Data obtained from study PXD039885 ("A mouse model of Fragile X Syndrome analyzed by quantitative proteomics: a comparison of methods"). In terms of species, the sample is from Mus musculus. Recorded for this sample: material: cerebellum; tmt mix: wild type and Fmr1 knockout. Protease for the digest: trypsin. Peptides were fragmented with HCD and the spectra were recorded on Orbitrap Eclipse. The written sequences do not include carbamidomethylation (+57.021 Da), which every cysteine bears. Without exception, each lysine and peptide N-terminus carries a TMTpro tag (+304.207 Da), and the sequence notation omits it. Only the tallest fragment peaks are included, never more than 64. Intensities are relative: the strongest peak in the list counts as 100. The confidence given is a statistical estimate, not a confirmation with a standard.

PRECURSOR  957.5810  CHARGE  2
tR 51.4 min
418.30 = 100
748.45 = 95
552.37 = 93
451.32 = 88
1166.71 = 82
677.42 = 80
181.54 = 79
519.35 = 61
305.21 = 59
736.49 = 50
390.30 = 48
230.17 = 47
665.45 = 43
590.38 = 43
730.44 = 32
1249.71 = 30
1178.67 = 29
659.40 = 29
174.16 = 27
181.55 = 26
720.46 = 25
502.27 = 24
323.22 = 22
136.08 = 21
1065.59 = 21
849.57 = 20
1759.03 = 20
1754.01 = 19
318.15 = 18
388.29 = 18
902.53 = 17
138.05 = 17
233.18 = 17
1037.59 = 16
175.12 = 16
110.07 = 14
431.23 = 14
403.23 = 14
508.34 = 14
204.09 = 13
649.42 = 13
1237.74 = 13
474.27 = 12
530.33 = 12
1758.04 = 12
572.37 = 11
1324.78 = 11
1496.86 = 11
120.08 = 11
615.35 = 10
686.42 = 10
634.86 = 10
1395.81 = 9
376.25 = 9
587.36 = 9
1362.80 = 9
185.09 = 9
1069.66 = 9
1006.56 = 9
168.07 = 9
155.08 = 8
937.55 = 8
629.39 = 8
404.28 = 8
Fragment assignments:
136.08,imm. Y
155.08,int PG
305.21,cleaved tag
318.15,int PGY
390.30,a1
418.30,b1
431.23,int PGYL
451.32,y1
502.27,int PGYLA
519.35,b2
552.37,y2
572.37,b3-H2O
590.38,b3
615.35,int PGYLAI
649.42,a4
659.40,b4-H2O
665.45,y3
677.42,b4
720.46,a5
730.44,b5-H2O
736.49,y4
748.45,b5
849.57,y5
902.53,b7
1037.59,a8
1065.59,b8
1069.66,y7
1166.71,y8
1178.67,b9
1237.74,y9
1249.71,b10
1324.78,y10
1362.80,b11
1395.81,y11
1496.86,y12
Peptide: LTASAPGYLAITK - 99%
Modified residues: only the fixed ones
Chemical formula: C76[13C]14H150N16[15N]4O24
Theoretical neutral mass: 1913.1483 Da
Precursor error: -0.4 ppm
Share of listed intensity explained: 72%
Species: Mus musculus
Observed mass: 1913.147 Da